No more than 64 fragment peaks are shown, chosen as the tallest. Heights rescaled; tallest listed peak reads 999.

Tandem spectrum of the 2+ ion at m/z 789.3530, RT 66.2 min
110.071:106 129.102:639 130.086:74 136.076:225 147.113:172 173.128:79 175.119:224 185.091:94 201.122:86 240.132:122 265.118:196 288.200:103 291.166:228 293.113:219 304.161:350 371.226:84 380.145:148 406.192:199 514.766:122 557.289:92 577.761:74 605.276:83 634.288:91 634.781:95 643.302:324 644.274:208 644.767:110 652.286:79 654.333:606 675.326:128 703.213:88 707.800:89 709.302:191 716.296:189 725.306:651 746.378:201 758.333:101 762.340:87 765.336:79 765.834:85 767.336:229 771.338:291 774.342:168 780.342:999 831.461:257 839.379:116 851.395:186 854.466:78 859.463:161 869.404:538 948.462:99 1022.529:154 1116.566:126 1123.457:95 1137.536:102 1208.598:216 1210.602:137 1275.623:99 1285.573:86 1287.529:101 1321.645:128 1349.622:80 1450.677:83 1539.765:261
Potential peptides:
- YESLTDPSKLDSGK, carrying a calcium ion in place of two protons (+37.947 Da) at an undetermined site | possible, 40%
- anything else | possible, 60%
Ions assigned: 129.102 y1-H2O; 130.086 y1-NH3; 136.076 Imm-Y; 147.113 y1; 265.118 a2; 291.166 y3; 293.113 b2; 380.145 b3; 406.192 y4; 577.761 b10-H2O++; 634.288 y12-H2O++; 634.781 y12-NH3++; 643.302 y12++; 644.274 b11++; 716.296 b13++; 780.342 prec-H2O++; 831.461 y8; 1287.529 b11

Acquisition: Species listed for the study: Homo sapiens and Mus musculus. Digestion: trypsin. For these measurements the instrument was Q Exactive.